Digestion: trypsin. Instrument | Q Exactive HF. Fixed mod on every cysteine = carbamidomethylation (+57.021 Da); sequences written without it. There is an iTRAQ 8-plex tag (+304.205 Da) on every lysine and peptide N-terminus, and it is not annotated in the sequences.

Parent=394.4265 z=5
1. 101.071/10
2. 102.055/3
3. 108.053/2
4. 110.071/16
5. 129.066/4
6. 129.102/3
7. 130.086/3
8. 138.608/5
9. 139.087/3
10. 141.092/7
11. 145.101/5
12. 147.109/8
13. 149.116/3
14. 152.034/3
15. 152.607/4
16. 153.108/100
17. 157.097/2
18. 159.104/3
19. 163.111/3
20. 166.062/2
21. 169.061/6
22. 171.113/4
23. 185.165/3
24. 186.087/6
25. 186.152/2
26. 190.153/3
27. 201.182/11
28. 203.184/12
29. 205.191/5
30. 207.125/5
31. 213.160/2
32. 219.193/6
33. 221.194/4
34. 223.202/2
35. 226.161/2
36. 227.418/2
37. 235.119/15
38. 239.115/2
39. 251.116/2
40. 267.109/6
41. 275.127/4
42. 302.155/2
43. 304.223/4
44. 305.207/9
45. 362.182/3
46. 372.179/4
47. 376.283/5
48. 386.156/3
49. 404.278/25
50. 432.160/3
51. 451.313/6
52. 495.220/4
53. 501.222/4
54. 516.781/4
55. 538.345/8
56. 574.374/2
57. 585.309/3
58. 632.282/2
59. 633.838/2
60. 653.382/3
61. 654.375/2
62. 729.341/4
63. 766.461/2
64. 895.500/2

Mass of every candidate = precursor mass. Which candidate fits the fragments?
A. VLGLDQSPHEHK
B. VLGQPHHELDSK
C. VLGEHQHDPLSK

Candidate B. The b and y ions that match come to 3 for A, 10 for B and 4 for C.

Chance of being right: 0.99
Peak assignments: Imm-Q (101.071), Imm-E (102.055), Imm-H (110.071), y1++ (226.161), a1 (376.283), b1 (404.278), y1 (451.313), y6++ (516.781), y2 (538.345), b3 (574.374), y7++ (585.309), y8++ (633.838), y3 (653.382), y4 (766.461), y5 (895.500)